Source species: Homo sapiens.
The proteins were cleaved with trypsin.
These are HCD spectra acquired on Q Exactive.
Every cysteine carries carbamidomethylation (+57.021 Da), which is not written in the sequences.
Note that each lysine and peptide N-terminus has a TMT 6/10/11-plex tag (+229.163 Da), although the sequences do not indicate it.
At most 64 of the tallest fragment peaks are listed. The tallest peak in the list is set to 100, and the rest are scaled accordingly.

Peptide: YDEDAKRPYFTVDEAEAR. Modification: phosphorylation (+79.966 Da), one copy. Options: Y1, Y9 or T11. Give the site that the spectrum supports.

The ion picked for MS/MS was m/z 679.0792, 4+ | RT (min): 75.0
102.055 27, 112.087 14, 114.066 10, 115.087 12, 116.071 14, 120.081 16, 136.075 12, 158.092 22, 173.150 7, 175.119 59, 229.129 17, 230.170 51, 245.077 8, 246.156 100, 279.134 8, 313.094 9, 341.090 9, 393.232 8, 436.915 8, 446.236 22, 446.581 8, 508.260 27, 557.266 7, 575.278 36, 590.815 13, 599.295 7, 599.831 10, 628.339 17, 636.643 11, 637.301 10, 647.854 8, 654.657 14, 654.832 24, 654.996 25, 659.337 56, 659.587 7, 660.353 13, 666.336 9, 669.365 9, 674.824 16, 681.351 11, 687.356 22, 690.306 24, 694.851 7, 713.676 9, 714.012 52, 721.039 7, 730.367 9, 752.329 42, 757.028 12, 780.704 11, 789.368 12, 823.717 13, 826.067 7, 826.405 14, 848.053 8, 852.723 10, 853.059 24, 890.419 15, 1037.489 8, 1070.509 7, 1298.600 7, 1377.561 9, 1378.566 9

The modification lies on Y9, hence YDEDAKRPY(ph)FTVDEAEAR. It is Y9, and not T11, that fits y(8) at 890.419 and y(9) at 1037.489. A modification at Y9 accounts for b(2) at 508.260, y(14) 3+ at 654.657 and b(4) at 752.329, whereas one at Y1 does not.

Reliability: 99%
Fragment matches:
Imm-E	102.055
Imm-R-NH3	112.087
Imm-F	120.081
Imm-Y	136.075
y(1)-NH3	158.092
y(1)	175.119
y(2)-NH3	229.129
intact tag	230.170
int. DE	245.077
y(2)	246.156
y(5)-H2O 2+	279.134
int. PY(ph)-CO	313.094
int. PY(ph)	341.090
b(1)	393.232
y(4)	446.236
b(2)	508.260
y(5)-H2O	557.266
y(5)	575.278
b(6) 2+	590.815
b(3)	637.301
y(14) 3+	654.657
y(14) 3+ 13C	654.996
b(7)-NH3 2+	660.353
precursor-NH3 4+	674.824
y(6)	690.306
b(13) 3+	713.676
b(4)	752.329
y(7)	789.368
y(8)	890.419
y(9)	1037.489
y(11)	1377.561
y(11) 13C	1378.566